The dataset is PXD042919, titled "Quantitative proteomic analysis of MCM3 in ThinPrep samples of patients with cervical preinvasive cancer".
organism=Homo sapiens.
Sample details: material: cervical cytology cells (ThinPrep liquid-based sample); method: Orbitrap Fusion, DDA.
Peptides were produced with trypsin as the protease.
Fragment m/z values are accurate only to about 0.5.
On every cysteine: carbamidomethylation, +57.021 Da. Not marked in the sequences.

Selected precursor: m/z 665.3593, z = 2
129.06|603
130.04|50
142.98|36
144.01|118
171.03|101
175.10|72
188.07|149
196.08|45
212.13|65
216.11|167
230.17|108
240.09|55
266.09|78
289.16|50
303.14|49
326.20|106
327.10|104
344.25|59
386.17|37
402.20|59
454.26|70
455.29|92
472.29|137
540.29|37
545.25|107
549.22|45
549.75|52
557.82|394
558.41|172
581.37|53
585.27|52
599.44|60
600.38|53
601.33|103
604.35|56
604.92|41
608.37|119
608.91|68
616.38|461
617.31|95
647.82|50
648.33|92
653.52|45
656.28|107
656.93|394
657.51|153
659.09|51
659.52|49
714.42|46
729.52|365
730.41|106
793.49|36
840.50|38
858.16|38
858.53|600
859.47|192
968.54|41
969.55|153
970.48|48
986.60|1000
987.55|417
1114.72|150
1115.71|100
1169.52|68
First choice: NTKQEIAE(+14.02)INR
Reliability: probable
Next best: none
Mods: methylation on E8
Molecular formula: C55H96N18O20
Monoisotopic mass: 1328.7048 Da
Intensity explained: 64%
Bond coverage: 10 of 10
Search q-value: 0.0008
Order not shown by the fragments: none
Annotation: y1 at 175.10 | y2 at 289.16 | y3 at 402.20 | y4 at 545.25 | y5 at 616.38 | y6 at 729.52 | y7 at 858.53 | y8 at 986.60 | y9 at 1114.72 | y9++ at 557.82 | y10++ at 608.37 | b2 at 216.11 | b3 at 344.25 | b4 at 472.29 | b5 at 601.33 | b6 at 714.42 | y7-H2O at 840.50 | y8-H2O at 968.54 | y8-NH3 at 969.55 | b3-H2O at 326.20 | b4-H2O at 454.26 | b4-NH3 at 455.29 | a2 at 188.07 | prec-H2O++ at 656.28 | y5 iso1 at 617.31 | y6 iso1 at 730.41 | y7 iso1 at 859.47 | y8-NH3 iso1 at 970.48 | y8 iso1 at 987.55 | y9 iso1 at 1115.71